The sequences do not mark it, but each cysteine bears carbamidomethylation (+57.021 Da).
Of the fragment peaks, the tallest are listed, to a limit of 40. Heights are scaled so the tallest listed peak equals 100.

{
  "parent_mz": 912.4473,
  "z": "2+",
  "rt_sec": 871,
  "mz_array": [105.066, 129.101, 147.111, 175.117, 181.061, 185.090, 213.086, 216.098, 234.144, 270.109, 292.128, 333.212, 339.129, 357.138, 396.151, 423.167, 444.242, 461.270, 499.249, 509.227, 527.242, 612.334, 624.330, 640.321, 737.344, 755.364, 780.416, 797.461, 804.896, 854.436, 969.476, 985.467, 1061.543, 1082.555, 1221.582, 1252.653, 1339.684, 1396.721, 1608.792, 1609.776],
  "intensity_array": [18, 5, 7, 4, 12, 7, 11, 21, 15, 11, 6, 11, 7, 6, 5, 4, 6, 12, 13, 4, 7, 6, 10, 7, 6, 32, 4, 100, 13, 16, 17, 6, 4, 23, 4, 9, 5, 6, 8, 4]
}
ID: SQPDGSGLLDVMYQVSK [99%]
Modifications: none
Monoisotopic mass: 1822.8771 Da
Precursor error: +1.6 ppm
Matched intensity: 56%
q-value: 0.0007
Order taken from the database: S1-Q2, P3-D4, G7-L8
Ion assignments:
m/z 129.101: y1-H2O
m/z 147.111: y1
m/z 185.090: int(PD-CO)
m/z 213.086: int(PD)
m/z 216.098: b2
m/z 234.144: y2
m/z 270.109: int(PDG)
m/z 292.128: int(YQ)
m/z 333.212: y3
m/z 357.138: int(PDGS)
m/z 423.167: int(MYQ)
m/z 444.242: y4-NH3
m/z 461.270: y4
m/z 527.242: int(PDGSGL)
m/z 624.330: y5
m/z 755.364: y6
m/z 804.896: y15++
m/z 854.436: y7
m/z 969.476: y8
m/z 1082.555: y9
m/z 1252.653: y11
m/z 1339.684: y12
m/z 1396.721: y13
m/z 1608.792: y15

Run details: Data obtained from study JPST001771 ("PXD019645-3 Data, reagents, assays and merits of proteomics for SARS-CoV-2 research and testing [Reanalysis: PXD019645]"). The sample: material: cells. Peptides were produced with trypsin as the protease. Acquired on Orbitrap Fusion Lumos.